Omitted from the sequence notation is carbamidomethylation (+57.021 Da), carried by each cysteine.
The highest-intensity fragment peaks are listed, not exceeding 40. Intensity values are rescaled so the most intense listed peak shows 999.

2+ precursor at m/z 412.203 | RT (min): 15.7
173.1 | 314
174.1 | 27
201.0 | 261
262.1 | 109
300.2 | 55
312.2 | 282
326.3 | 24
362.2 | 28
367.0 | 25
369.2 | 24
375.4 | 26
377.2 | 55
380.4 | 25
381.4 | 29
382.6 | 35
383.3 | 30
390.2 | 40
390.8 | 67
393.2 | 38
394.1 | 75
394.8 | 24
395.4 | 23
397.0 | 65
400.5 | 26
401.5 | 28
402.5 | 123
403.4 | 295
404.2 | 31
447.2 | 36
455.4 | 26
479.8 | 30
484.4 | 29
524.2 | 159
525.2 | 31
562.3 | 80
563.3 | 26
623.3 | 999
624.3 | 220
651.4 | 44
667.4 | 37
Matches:
1. TVVM[Oxidation]DSR (0.99)
Modifications: oxidation on M4
Molecular formula: C32H58N10O13S
Monoisotopic mass: 822.3906 Da
Bonds covered: 4 of 6
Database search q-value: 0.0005
Neutral mass: 822.391 Da
Labelled peaks:
173.1: a2
201.0: b2
262.1: y2
300.2: b3
312.2: y5++
377.2: y3
403.4: prec-H2O++
447.2: b4
524.2: y4
525.2: y4 isotope
562.3: b5
563.3: b5 isotope
623.3: y5
624.3: y5 isotope

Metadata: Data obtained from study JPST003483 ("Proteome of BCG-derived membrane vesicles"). Sampled organism(s): Mycobacterium tuberculosis variant bovis BCG. Sample conditions: strain: BCG; material: membrane vesicles; extract: SDS-PAGE in-gel tryptic digest. Digestion of the proteins employed trypsin. The instrument was LTQ Orbitrap Velos Pro. Fragment masses are of low resolution, good to about 0.5 m/z.